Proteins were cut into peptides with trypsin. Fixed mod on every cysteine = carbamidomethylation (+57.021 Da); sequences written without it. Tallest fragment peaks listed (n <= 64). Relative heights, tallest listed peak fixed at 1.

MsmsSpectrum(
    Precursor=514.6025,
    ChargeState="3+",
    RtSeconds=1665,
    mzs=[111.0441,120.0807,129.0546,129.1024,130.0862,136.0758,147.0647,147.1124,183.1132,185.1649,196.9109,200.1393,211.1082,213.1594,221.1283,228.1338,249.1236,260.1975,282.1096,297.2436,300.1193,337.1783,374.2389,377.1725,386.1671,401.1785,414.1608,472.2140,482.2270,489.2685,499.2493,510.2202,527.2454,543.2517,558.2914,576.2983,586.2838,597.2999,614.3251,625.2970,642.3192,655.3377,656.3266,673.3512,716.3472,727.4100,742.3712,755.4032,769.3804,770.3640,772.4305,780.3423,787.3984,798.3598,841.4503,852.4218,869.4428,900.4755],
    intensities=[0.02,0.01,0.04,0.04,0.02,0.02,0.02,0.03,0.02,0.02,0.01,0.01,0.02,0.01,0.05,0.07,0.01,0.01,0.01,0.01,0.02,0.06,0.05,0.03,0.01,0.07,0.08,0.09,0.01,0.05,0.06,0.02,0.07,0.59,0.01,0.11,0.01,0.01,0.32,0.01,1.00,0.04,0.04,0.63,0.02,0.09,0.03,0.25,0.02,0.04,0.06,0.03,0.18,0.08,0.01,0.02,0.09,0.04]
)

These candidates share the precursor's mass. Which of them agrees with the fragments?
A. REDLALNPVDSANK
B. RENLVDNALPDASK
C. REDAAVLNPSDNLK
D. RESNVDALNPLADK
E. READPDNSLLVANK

(C)
The number of matched b and y ions is 2 for A, 1 for B, 15 for C, 2 for D and 2 for E.

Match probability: 99%
Ion assignments:
b6+: 642.3192
y6+: 673.3512
b5+: 543.2517
a6+: 614.3251
b7+: 755.4032
y7+: 787.3984
y5+: 576.2983
b8+: 869.4428
a7+: 727.4100
b4+: 472.2140
int(NPSD): 414.1608
int(PSDNL): 527.2454
int(LN): 228.1338
b3+: 401.1785
y6++: 337.1783
y4+: 489.2685
y3+: 374.2389
y7-NH3+: 770.3640
y8+: 900.4755
y1-H2O+: 129.1024
y6-H2O+: 655.3377
y6-NH3+: 656.3266
y1+: 147.1124
y1-NH3+: 130.0862
b8-NH3+: 852.4218
int(PSD): 300.1193
int(VL-CO): 185.1649
y7-H2O+: 769.3804
y2+: 260.1975
int(LN-CO): 200.1393
int(VL): 213.1594
y5-H2O+: 558.2914
int(PSD-H2O): 282.1096
a8+: 841.4503
b6-NH3+: 625.2970